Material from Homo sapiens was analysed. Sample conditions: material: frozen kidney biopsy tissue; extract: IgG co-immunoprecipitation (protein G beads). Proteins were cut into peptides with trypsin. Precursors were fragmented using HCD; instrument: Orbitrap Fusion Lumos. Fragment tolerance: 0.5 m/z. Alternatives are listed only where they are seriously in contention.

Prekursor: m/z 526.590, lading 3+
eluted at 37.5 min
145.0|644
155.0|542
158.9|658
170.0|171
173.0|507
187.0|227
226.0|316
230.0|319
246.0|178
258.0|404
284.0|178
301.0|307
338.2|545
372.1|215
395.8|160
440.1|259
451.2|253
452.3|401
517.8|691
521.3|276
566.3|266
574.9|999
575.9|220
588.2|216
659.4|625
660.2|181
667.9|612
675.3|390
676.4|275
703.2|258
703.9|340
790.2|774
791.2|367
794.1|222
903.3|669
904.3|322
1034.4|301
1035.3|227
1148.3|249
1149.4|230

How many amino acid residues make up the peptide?
The peptide is 13 residues long.

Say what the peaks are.
170.0 = y2++ +YR; 451.2 = y3 +L; 588.2 = y4 +H; 675.3 = y5 +S; 790.2 = y6 +D; 395.8 = y6++; 1034.4 = y8 +ML; 517.8 = y8++; 1148.3 = y9 +N; 574.9 = y9++; 667.9 = y10++ +W; 703.2 = y11++ +A; 173.0 = b2 +AT; 155.0 = b2-H2O; 145.0 = a2; 226.0 = b3-H2O or y3++; 338.2 = y2 or b6++; 452.3 = y7++ or b8++; 903.3 = y7 or b8; 158.9 = immonium W; 791.2 = y6 iso1; 1035.3 = y8 iso1

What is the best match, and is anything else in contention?
ATAWNMLDSHLYR
Certainty: 99%

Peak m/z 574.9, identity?
m/z: 574.9 | Ion: y9++ | Description: the last 9 residues (NMLDSHLYR), charge 2+